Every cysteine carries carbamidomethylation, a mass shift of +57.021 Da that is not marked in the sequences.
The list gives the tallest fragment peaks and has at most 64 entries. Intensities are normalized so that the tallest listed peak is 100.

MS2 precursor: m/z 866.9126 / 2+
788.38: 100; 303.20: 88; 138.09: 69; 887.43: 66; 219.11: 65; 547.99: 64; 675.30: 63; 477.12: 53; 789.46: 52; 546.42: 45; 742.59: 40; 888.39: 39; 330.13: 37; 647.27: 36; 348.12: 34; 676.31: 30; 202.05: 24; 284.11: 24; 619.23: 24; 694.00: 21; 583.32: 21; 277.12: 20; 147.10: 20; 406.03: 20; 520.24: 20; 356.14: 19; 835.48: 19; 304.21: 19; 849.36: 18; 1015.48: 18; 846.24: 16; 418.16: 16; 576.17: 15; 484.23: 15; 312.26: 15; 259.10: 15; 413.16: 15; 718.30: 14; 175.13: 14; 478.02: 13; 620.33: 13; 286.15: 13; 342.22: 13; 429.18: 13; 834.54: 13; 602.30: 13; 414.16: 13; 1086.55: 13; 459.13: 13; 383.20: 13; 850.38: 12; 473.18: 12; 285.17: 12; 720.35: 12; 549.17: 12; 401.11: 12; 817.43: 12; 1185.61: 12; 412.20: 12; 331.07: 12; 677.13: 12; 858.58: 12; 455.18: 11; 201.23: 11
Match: AM[Oxidation]EEAVAQVLEQDQR, confident, 99%
Modified residues: oxidation on M2
Molecular formula: C70H117N21O28S
Calculated mass: 1731.8098 Da
Intensity explained: 55%
Backbone bonds with an ion: 13 of 14
Measured neutral mass: 1731.811 Da
Residues whose order the peaks leave open: A1-M2
Peak identities: 788.38: y6, 303.20: y2, 887.43: y7, 219.11: b2, 675.30: y5, 477.12: b4, 789.46: y6 M+1, 546.42: y4, 888.39: y7 M+1, 330.13: b3-H2O, 647.27: b6, 348.12: b3, 676.31: y5 M+1, 619.23: a6, 520.24: a5, 1015.48: y8, 846.24: b8, 418.16: y3, 718.30: b7, 175.13: y1, 478.02: b4 M+1, 286.15: y2-NH3, 1086.55: y9, 459.13: b4-H2O, 1185.61: y10

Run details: Protease for the digest: trypsin. These are HCD spectra. MS2 resolution: low (0.5 m/z tolerance).